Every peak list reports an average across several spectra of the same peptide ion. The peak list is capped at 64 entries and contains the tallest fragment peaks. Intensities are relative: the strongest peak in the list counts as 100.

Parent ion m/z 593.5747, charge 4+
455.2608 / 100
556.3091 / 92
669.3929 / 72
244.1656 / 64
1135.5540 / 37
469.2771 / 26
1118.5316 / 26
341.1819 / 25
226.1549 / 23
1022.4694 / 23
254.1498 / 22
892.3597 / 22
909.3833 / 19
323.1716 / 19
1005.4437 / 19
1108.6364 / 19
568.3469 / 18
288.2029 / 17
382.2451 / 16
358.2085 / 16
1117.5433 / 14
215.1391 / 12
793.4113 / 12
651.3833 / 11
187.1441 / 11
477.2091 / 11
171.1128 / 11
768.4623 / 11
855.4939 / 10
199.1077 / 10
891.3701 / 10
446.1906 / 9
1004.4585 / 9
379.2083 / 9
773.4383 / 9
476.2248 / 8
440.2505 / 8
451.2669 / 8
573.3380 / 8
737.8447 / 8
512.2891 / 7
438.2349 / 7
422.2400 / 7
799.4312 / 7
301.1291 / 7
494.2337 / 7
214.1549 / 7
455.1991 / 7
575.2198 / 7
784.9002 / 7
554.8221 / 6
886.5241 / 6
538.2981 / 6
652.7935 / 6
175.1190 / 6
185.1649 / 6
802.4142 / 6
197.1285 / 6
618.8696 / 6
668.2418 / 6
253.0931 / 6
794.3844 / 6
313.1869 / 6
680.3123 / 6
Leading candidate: QIHDWNDLIKPGVSVITPNPK
Posterior probability: 0.99
Also possible: -
PTMs: none; Formula: C108H171N29O31; Protein match: Sulfate-binding protein (sbp, P0AG78); Location: 127-147; Residues whose order the peaks leave open: Q1-H3, N6-D7, P11-V13, P20-K21
Annotated peaks:
* 171.11 = int. TP-CO
* 187.14 = int. IT-CO
* 197.13 = int. IT-H2O
* 199.11 = int. TP
* 214.15 = a2+
* 215.14 = int. IT
* 226.15 = y2-H2O+
* 244.17 = y2+
* 253.09 = int. HD
* 254.15 = int. PGV
* 301.13 = int. WN
* 341.18 = y3-NH3+
* 358.21 = y3+
* 379.21 = b3+
* 382.25 = int. KPGV
* 438.23 = y4-NH3+
* 440.25 = int. PGVSV
* 446.19 = b7-H2O++
* 455.20 = b7++
* 455.26 = y4+
* 476.22 = b4-H2O+
* 477.21 = b4-NH3+
* 494.23 = b4+
* 538.30 = y5-H2O+
* 554.82 = y11++
* 556.31 = y5+
* 618.87 = y12++
* 651.38 = y6-H2O+
* 669.39 = y6+
* 680.31 = b5+
* 768.46 = y7+
* 793.41 = b14-H2O++
* 802.41 = b14++
* 855.49 = y8+
* 891.37 = b7-H2O+
* 892.36 = b7-NH3+
* 909.38 = b7+
* 1004.46 = b8-H2O+
* 1005.44 = b8-NH3+
* 1022.47 = b8+
* 1108.64 = y11+
* 1117.54 = b9-H2O+
* 1118.53 = b9-NH3+
* 1135.55 = b9+

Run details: Sample from Escherichia coli. Fragmented using HCD.